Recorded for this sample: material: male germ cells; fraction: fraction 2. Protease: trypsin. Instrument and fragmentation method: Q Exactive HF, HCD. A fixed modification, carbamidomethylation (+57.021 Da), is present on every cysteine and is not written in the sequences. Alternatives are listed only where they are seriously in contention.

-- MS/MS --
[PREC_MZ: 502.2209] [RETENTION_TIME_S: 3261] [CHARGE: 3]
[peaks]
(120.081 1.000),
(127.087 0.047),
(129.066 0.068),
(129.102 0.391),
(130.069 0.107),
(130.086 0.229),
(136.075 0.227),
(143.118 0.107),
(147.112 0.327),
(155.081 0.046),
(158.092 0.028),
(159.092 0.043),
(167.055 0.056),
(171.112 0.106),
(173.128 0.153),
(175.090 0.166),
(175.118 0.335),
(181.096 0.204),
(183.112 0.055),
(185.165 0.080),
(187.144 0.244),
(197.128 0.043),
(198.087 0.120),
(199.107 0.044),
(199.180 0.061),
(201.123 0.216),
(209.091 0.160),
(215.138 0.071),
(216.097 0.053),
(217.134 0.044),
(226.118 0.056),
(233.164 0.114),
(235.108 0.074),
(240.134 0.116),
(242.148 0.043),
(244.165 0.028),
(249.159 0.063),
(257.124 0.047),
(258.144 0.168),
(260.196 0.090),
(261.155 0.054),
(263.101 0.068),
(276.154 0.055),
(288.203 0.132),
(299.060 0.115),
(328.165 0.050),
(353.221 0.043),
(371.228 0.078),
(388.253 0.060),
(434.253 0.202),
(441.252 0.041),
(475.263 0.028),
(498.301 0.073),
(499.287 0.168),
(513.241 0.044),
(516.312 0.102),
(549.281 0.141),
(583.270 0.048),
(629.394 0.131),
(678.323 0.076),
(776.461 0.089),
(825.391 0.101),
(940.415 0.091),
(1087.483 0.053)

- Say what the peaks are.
  175.118 [y1], 434.253 [y3], 549.281 [y4], 678.323 [y5], 825.391 [y6], 940.415 [y7], 1087.483 [y8], 158.092 [y1-NH3], 175.090 [a2], 198.087 [int(AGS-H2O)], 216.097 [int(AGS)], 120.081 [imm. F]

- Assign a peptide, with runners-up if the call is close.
  MAGSAFDFEN(deam)MKR - near certain, 99%

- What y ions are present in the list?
  y1, y3, y4, y5, y6, y7 and y8.